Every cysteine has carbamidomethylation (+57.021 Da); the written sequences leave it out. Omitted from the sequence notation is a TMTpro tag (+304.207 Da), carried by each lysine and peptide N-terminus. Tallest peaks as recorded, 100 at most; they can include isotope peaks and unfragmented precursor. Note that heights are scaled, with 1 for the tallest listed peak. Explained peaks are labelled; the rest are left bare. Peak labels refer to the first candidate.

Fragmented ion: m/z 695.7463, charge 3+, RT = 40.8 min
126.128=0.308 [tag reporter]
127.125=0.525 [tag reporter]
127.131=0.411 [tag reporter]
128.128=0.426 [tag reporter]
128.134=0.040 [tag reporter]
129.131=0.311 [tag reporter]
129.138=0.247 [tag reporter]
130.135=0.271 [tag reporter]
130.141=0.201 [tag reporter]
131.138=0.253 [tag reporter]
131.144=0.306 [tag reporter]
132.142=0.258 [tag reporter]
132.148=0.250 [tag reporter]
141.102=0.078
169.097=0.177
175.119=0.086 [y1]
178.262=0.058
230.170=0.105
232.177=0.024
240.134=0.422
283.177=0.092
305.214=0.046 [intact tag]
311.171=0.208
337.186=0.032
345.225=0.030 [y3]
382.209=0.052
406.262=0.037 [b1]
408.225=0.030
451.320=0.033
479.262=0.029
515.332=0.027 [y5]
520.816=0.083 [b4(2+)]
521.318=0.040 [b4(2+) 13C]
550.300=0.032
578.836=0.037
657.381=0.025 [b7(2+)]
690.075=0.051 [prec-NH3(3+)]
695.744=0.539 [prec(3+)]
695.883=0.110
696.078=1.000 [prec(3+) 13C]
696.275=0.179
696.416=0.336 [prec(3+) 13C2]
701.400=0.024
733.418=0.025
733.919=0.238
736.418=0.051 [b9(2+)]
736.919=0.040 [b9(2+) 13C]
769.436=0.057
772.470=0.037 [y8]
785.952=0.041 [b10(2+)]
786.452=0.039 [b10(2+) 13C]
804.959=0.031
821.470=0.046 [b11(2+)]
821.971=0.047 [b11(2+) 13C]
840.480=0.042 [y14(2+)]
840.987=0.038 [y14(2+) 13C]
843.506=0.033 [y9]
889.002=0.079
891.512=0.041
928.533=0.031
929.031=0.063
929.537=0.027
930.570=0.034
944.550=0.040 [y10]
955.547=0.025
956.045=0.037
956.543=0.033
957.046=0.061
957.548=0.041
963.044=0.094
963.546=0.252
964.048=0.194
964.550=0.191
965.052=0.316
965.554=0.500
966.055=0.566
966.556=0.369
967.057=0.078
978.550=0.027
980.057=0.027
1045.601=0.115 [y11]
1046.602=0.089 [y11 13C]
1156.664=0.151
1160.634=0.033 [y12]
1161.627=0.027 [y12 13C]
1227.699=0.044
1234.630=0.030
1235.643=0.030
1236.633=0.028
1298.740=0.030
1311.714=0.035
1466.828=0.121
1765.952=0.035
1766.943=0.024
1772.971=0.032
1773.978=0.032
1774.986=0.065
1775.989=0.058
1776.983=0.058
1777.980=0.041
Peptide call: TSKDTTASAVAVGLR
Probability: 0.99
Could also be: none
Formula: C77[13C]14H159N21[15N]4O29; Calculated mass: 2084.2087 Da; Precursor error: +4.0 ppm; Intensity explained: 53%; Bonds covered: 11 of 14; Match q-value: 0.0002; From protein: Trifunctional enzyme subunit alpha, mitochondrial (Hadha, Q8BMS1)

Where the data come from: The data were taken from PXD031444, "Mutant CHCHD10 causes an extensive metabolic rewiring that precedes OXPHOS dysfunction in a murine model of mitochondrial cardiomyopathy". Sampled organism(s): Mus musculus. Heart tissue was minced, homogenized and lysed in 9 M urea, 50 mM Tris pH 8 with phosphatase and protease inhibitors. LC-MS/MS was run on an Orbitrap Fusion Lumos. Experimental condition: material: heart. Peptides were generated by digestion with trypsin. Acquisition: HCD on Orbitrap Fusion Lumos.